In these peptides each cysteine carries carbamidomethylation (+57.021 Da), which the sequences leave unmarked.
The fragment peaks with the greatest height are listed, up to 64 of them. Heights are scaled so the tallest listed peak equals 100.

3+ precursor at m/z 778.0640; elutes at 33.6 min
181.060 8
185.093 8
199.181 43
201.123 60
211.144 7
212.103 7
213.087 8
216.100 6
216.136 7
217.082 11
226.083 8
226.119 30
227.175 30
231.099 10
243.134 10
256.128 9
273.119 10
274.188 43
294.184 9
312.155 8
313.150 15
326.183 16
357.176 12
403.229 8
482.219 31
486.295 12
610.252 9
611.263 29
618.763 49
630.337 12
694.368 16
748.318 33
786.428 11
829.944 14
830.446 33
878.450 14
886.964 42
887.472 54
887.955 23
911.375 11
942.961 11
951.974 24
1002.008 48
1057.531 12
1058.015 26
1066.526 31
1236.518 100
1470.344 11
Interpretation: SLETENSALQLQ(deam)VTEREEVR
Match confidence: 75%
Not ruled out: SLETENSALQ(deam)LQVTEREEVR (confidence 10%); none of these (confidence 15%)
Precursor neutral mass: 2331.170 Da
Peak assignments (first sequence): 201.123 = b2+; 887.472 = y15++ 13C; 1002.008 = y17++; 274.188 = y2+; 886.964 = y15++; 1066.526 = y18++; 1058.015 = y18-NH3++; 694.368 = y11++; 878.450 = y15-NH3++; 829.944 = y14++; 630.337 = y10++; 1057.531 = y18-H2O++; 942.961 = y16-NH3++; 786.428 = y13++; 273.119 = int. NSA; 403.229 = y3+; 312.155 = b3-H2O+

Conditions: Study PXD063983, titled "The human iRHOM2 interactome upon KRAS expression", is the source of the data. The sample was prepared from Homo sapiens. Sample conditions: material: cells (anti-HA immunoprecipitate); genotype: HA-iRhom2 wild type; treatment: KRAS G12V expression; medium: DMEM high glucose with 10% FBS; extract: anti-HA pull-down, on-bead tryptic digest. The proteins underwent trypsin digestion. Which instrument and fragmentation? Q Exactive and HCD.